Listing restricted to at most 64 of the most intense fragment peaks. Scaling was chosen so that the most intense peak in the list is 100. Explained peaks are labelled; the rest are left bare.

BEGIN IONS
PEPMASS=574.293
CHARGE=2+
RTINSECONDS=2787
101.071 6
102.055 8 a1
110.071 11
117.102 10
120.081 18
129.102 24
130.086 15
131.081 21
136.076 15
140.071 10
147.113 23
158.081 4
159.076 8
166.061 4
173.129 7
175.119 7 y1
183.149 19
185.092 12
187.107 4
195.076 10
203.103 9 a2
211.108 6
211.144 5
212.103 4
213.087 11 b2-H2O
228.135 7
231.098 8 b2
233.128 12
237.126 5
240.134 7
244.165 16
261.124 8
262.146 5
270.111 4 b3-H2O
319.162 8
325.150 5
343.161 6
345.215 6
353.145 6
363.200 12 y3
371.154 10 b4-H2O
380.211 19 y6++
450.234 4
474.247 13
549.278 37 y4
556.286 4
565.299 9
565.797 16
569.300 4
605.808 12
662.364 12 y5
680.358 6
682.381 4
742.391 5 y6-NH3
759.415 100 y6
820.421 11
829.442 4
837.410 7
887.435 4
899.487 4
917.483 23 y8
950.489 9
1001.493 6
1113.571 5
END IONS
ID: ETGTPIWTSR
Match confidence: 99%
Modifications: none | Chemical formula: C50H78N14O17 | Monoisotopic mass: 1146.5669 Da | Share of listed intensity explained: 37% | Backbone bonds with an ion: 6 of 9 | From protein: Seizure 6-like protein (SEZ6L, Q9BYH1) | Precursor neutral mass: 1146.571 Da | Order not shown by the fragments: E1-T2, G3-T4, T8-S9

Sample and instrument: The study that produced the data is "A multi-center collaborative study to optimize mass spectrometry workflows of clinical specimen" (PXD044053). This one is from Homo sapiens. The protease used was trypsin. MS2 fragmentation method: HCD.